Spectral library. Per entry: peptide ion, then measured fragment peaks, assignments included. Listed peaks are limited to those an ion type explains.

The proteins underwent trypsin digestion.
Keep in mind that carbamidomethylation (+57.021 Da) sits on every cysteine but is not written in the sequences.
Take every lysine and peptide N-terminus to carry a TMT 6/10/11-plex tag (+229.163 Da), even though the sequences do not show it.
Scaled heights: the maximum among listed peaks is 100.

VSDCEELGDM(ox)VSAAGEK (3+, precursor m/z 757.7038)
productMz:159.075 I:10 ion:internal SA
productMz:219.115 I:14 ion:internal M(ox)V-CO
productMz:230.169 I:46 ion:tag ion
productMz:247.112 I:11 ion:internal M(ox)V
productMz:263.069 I:7 ion:internal DM(ox)
productMz:286.142 I:13 ion:internal LGD
productMz:329.237 I:8 ion:b1
productMz:376.277 I:25 ion:y1
productMz:433.171 I:9 ion:internal LGDM(ox)
productMz:505.317 I:19 ion:y2
productMz:531.296 I:16 ion:b3
productMz:562.338 I:84 ion:y3
productMz:633.375 I:82 ion:y4
productMz:691.328 I:29 ion:b4
productMz:704.412 I:45 ion:y5
productMz:791.444 I:100 ion:y6
productMz:820.370 I:37 ion:b5
productMz:890.511 I:19 ion:y7
productMz:949.412 I:76 ion:b6
productMz:1062.500 I:33 ion:b7
productMz:1234.541 I:16 ion:b9
Probability: 0.99